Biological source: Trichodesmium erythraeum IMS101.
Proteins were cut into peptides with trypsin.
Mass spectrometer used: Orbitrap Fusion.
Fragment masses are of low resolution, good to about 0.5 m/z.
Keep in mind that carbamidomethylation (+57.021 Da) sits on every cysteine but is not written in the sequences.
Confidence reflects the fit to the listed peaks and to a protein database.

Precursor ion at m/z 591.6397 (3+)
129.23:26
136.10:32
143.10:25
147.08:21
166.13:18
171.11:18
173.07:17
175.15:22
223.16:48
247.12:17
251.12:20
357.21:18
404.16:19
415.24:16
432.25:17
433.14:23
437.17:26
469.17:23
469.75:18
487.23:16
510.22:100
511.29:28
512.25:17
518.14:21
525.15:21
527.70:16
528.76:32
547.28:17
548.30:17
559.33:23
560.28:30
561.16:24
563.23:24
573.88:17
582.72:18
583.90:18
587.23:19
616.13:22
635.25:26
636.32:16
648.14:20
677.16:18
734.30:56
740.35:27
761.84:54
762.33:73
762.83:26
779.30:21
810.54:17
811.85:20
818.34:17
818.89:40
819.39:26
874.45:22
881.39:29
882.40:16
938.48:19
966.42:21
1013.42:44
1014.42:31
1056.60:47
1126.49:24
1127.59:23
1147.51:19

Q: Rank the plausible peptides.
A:
1. HIADRVDEVLDHPTR 0.99

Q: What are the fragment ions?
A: y1 at 175.15, a2 at 223.16, b2 at 251.12, b7²⁺ at 404.16, b4 at 437.17, b8²⁺ at 469.17, y4 at 510.22, y4 13C at 511.29, b9²⁺ at 518.14, y13²⁺ at 762.33, y14²⁺ at 818.89, y8 at 966.42